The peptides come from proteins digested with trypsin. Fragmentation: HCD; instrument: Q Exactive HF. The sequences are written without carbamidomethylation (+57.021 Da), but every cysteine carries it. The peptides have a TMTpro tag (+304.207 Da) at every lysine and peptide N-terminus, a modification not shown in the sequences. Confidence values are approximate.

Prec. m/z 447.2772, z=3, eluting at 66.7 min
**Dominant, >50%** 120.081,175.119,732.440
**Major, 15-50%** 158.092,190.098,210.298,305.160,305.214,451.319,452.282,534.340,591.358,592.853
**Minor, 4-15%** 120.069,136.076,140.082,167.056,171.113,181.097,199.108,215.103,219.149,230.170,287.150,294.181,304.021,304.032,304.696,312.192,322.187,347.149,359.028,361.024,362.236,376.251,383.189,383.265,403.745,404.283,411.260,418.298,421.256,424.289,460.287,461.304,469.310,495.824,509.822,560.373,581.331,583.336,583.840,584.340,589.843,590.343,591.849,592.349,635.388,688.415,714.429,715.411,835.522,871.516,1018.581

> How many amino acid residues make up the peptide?
The peptide is 8 residues long.

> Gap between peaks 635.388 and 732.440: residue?
Observed 97.052, residue mass 97.053, matched to proline (P).

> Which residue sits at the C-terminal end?
It is arginine (R).

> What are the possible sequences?
1. FRPTLVFR (99%)

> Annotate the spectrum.
F immonium at 120.081, y1 at 175.119, y6 at 732.440, y2-NH3 at 305.160, y1-NH3 at 158.092, whole tag at 305.214, y4 at 534.340, b2-NH3 at 591.358, b1 at 452.282, y5 at 635.388, y2 at 322.187, y3 at 421.256, int(PTL) at 312.192, int(PTL-H2O) at 294.181, int(PT-H2O) at 181.097, int(PTLV) at 411.260, int(PT) at 199.108, b3-NH3 at 688.415, a1 at 424.289, y7-NH3 at 871.516, int(PT-CO) at 171.113, y6-NH3 at 715.411, b5²⁺ at 460.287, y6-H2O at 714.429, b2²⁺ at 304.696, b4²⁺ at 403.745, b6²⁺ at 509.822

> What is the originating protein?
4-aminobutyrate aminotransferase, mitochondrial (Abat, P50554), residues 474 to 481.